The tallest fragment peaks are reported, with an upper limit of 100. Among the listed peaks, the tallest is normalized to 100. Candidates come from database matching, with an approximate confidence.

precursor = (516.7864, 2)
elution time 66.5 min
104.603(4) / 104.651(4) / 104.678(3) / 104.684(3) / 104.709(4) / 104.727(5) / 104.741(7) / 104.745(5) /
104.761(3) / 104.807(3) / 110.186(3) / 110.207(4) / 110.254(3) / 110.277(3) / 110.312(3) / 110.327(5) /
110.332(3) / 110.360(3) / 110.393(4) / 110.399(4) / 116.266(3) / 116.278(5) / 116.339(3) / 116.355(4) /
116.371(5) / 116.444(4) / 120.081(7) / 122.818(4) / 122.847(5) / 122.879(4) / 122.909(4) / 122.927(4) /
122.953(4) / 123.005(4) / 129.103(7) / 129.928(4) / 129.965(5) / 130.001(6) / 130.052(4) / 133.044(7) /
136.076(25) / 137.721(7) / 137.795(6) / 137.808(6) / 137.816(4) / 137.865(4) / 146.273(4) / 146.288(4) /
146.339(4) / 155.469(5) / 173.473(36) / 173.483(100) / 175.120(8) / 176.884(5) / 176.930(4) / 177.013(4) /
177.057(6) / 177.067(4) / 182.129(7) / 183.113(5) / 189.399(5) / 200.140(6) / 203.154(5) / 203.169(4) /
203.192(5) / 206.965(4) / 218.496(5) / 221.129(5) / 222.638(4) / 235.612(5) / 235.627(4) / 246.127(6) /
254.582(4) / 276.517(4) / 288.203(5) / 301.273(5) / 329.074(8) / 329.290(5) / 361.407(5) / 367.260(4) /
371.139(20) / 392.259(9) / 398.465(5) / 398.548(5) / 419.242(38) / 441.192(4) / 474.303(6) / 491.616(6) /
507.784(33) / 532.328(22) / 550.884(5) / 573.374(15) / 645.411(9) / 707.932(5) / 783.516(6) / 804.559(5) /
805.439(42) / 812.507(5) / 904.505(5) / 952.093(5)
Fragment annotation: y1 +R at 175.120; y3 +PF at 419.242; y4 +I at 532.328; y5 +I at 645.411; y6 +C[+57.0215] at 805.439; y7 +V at 904.505; b3-NH3 at 371.139; a2 at 200.140; precursor-H2O++ at 507.784; imm. F at 120.081; imm. C(cam) at 133.044
Putative IDs:
1) QVC[+57.0215]IIPFR (confidence 0.99)
Mods: carbamidomethylation on C3
Precursor mass error: -0.4 ppm
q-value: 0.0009
Protein's organism: Nitratidesulfovibrio vulgaris
Precursor neutral mass: 1031.558 Da
Order not fixed by the main ion series: P6-F7

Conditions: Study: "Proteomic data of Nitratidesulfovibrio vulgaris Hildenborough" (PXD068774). In terms of species, the sample is from Nitratidesulfovibrio vulgaris str. Hildenborough. The protease here was trypsin. The peptide ions were fragmented by HCD; the mass spectrometer was Orbitrap Fusion.